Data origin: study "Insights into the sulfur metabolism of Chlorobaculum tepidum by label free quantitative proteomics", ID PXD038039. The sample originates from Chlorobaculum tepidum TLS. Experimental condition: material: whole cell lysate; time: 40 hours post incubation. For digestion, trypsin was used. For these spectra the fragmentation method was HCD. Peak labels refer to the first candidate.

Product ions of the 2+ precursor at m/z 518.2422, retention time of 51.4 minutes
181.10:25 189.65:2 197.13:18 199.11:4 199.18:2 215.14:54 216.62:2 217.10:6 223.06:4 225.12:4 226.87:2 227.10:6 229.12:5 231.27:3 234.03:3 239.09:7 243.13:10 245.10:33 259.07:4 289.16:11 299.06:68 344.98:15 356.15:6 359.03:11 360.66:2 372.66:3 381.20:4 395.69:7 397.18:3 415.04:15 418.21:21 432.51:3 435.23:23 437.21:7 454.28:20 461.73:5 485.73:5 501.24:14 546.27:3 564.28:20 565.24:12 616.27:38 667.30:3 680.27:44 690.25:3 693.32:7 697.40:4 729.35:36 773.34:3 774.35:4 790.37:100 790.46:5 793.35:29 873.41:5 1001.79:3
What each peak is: 215.14 -> a2, 225.12 -> b2-H2O, 243.13 -> b2, 289.16 -> y2, 397.18 -> y6++, 418.21 -> y3, 501.24 -> y4-CH4SO, 565.24 -> y4, 616.27 -> y5-CH4SO, 680.27 -> y5, 729.35 -> y6-CH4SO, 793.35 -> y6
Peptide: EIIDM[+15.9949]ENR
Estimated confidence: almost certain, 99%
Elemental formula: C41H70N12O17S; Matched intensity: 36%; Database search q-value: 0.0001; Source protein: P840 reaction center 17 kDa protein (pscD, Q8KEP5); Protein's organism: Chlorobaculum tepidum; Residues whose order the peaks leave open: E1-I2, N7-R8